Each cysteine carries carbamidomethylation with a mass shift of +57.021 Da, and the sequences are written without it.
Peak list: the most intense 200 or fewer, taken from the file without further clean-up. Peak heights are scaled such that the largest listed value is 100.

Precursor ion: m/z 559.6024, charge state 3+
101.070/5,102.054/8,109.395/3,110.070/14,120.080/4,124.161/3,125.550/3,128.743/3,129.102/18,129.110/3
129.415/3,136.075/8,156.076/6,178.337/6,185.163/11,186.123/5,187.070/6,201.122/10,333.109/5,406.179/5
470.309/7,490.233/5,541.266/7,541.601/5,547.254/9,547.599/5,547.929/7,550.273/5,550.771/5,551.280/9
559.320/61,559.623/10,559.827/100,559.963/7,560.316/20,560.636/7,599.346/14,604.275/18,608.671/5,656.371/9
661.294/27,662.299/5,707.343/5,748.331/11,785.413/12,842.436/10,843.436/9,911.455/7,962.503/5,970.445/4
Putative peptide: RSLLEGEGSSGGGGRGGGS (99%)
Mods: none
Theoretical neutral mass: 1675.7874 Da
Protein's organism: Homo sapiens
Measured neutral mass: 1675.785 Da
Explained peaks: 661.294: y9; 604.275: y8; 599.346: b5; 785.413: b7; 748.331: y10; 201.122: SL internal; 842.436: b8; 656.371: b6; 547.254: y7; 843.436: b8 isotope; 102.054: imm(E); 470.309: b4; 911.455: b9-H2O; 187.070: EG internal; 662.299: y9 isotope; 490.233: y6

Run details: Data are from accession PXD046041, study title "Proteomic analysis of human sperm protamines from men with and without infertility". Sample origin: Homo sapiens. Sample conditions: material: sperm; extract: acid-extracted protamines, gel bands of protamine 1 and 2. Proteolytic enzyme: chymotrypsin. Instrument | Orbitrap Fusion Lumos.